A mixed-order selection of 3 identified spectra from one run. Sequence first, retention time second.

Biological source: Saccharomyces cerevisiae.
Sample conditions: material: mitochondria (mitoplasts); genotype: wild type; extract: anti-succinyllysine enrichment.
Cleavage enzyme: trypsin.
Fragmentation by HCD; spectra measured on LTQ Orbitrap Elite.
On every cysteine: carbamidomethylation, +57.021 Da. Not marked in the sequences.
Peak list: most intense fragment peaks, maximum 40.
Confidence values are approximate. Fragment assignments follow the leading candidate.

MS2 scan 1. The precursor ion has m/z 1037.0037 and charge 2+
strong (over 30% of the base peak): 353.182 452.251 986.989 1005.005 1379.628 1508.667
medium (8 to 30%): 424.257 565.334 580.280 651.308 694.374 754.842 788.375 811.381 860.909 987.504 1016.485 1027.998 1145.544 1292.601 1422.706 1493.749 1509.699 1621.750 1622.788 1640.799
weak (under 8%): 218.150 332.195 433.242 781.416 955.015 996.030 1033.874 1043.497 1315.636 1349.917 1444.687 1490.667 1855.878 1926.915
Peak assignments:
- precursor-CH4SO^2+, 1005.005
- b4, 452.251
- b3, 353.182
- y12, 1508.667
- y11, 1379.628
- b5, 565.334
- precursor-H2O^2+, 1027.998
- y13, 1621.750
- y7, 788.375
- y6, 651.308
- y10, 1292.601
- a4, 424.257
- b6, 694.374
- y8, 1016.485
- y13^2+, 811.381
- y12^2+, 754.842
- y14^2+, 860.909
- b12, 1493.749
- b11, 1422.706
- y9, 1145.544
- y5, 580.280
- b15, 1855.878
- b16, 1926.915
- y4, 433.242
- b7, 781.416
- y12-H2O, 1490.667
- y11-CH4SO, 1315.636
- y2, 218.150
- y3, 332.195
Proposed peptide: [-17.0265]-QLQVIESFEK[+100.0160]HAM[+15.9949]TNAK
Est. probability: 0.99
RT (min): 127.8

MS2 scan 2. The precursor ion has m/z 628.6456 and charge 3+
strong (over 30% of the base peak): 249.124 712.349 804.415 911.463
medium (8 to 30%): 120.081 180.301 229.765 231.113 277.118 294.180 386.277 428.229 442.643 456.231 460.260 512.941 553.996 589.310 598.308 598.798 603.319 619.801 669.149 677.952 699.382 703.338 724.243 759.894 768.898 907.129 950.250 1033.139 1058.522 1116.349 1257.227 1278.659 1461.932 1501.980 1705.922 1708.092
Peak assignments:
- y12^2+, 804.415
- y10^2+, 712.349
- a2, 249.124
- y7, 911.463
- imm(F), 120.081
- y11^2+, 768.898
- y7^2+, 456.231
- y8, 1058.522
- y5, 699.382
- b2, 277.118
- y2, 294.180
- y11-H2O^2+, 759.894
- y10-H2O^2+, 703.338
Proposed peptide: EFALK[+100.0160]HFPDYELFK
Est. probability: 0.99
RT (min): 125.6

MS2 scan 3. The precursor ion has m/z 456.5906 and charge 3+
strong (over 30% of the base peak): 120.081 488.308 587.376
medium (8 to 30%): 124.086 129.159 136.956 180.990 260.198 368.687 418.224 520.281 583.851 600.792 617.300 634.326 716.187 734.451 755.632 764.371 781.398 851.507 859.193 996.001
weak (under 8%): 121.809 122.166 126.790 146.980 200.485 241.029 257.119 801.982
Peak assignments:
- y3, 488.308
- y4, 587.376
- imm(F), 120.081
- b5-NH3, 617.300
- y5, 734.451
- b4, 520.281
- b6, 781.398
- b5, 634.326
- b6-NH3, 764.371
- y2, 260.198
Proposed peptide: KYDLNFVK[+100.0160]LK
Est. probability: 0.90
Next best: KYDLNFVKLK[+100.0160] [0.10]
The site of the modification is ambiguous.
RT (min): 108.6